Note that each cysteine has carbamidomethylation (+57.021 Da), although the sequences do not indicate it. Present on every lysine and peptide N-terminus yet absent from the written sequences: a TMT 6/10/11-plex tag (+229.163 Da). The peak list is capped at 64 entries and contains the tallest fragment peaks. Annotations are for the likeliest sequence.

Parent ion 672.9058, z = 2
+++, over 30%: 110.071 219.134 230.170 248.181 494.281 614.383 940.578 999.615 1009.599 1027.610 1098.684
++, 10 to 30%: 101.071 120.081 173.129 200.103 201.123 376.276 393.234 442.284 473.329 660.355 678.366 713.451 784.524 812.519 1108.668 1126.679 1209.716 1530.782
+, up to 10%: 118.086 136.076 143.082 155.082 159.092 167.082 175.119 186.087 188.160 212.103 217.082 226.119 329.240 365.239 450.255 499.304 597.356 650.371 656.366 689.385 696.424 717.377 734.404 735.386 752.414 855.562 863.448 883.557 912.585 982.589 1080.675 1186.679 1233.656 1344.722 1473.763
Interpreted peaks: [(118.09, "y1"), (219.13, "y2"), (614.38, "b3"), (713.45, "b4"), (812.52, "b5"), (883.56, "b6"), (442.28, "b6 2+"), (940.58, "b7"), (1027.61, "b8"), (1126.68, "b9"), (201.12, "y2-H2O"), (597.36, "b3-NH3"), (696.42, "b4-NH3"), (1009.60, "b8-H2O"), (1108.67, "b9-H2O"), (1209.72, "b10-H2O"), (784.52, "a5"), (855.56, "a6"), (912.59, "a7"), (999.62, "a8"), (1098.68, "a9"), (230.17, "tag ion")]
Matches: {"RLDVVAGSVTV": 0.99}
Calculated monoisotopic mass: 1343.7976 Da
Mass error: -0.4 ppm
Share of listed intensity explained: 56%
Bond coverage: 8 of 10
Precursor neutral mass: 1343.797 Da
Peptide ends: one end was not made by the enzyme

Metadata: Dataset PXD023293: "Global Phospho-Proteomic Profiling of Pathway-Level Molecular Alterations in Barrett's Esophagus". The biological material was derived from Homo sapiens. Recorded for this sample: material: esophageal biopsy; multiplexed: Barrett's esophagus, paired adjacent normal and non-Barrett's control biopsies. The peptides result from digestion with trypsin. Recorded on Q Exactive HF-X. Peaks come from MaxQuant's processed lists, in which most multiply charged fragments are given as 1+.